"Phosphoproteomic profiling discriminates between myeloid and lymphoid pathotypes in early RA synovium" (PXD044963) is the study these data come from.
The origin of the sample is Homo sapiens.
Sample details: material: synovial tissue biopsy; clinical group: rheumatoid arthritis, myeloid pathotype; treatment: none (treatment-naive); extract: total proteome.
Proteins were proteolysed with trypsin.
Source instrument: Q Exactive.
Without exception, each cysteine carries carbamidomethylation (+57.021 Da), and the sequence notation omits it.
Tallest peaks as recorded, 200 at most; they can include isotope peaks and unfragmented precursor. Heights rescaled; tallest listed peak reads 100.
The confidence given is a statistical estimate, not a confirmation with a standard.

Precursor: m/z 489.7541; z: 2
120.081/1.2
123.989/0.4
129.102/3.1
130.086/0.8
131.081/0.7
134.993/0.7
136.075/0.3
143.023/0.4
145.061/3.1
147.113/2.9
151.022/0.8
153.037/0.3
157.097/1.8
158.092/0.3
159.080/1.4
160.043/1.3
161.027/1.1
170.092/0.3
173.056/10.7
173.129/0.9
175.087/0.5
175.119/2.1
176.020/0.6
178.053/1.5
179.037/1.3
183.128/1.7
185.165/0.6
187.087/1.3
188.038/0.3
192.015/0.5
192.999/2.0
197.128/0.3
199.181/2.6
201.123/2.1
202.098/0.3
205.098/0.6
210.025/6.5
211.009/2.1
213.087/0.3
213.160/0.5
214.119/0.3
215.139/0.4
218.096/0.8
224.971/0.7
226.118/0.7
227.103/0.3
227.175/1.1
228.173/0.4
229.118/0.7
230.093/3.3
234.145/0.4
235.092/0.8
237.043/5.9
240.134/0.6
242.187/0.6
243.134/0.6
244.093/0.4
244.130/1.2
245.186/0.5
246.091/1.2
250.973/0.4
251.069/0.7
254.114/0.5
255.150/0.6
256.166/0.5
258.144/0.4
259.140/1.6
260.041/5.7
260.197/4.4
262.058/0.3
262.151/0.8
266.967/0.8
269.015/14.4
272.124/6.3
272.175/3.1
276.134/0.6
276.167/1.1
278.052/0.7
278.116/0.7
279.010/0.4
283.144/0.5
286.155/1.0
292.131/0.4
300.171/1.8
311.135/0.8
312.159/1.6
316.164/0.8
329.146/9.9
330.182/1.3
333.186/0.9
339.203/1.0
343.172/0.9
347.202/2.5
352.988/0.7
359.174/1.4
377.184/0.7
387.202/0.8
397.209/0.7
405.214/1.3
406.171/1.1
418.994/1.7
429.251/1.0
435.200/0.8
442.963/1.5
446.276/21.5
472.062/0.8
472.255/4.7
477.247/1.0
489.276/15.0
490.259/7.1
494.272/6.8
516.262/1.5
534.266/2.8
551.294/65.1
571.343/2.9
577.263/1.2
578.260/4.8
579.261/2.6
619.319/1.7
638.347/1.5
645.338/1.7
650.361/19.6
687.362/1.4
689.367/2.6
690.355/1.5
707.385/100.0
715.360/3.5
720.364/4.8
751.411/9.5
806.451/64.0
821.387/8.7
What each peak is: 175.119 is y1 +R, 276.167 is y2 +T, 347.202 is y3 +A, 494.272 is y4 +F, 551.294 is y5 +G, 650.361 is y6 +V, 707.385 is y7 +G, 806.451 is y8 +V, 173.056 is b1 +[+43.0058]-E, 272.124 is b2 +V, 329.146 is b3 +G, 158.092 is y1-NH3, 259.140 is y2-NH3, 477.247 is y4-NH3, 534.266 is y5-NH3, 689.367 is y7-H2O, 690.355 is y7-NH3, 254.114 is b2-H2O, 311.135 is b3-H2O, 145.061 is a1, 244.130 is a2, 129.102 is int(VG-CO), 157.097 is int(VG), 205.098 is int(GF), 214.119 is int(GVG), 256.166 is int(VGV), 276.134 is int(GFA), 377.184 is int(GFAT), 120.081 is imm. F
Call: [+43.0058]-EVGVGFATR 0.90
Modified residues: carbamylation on the N-terminus | Calculated monoisotopic mass: 977.4930 Da | Matched intensity: 60% | Protein's organism: Homo sapiens | Order not fixed by the main ion series: none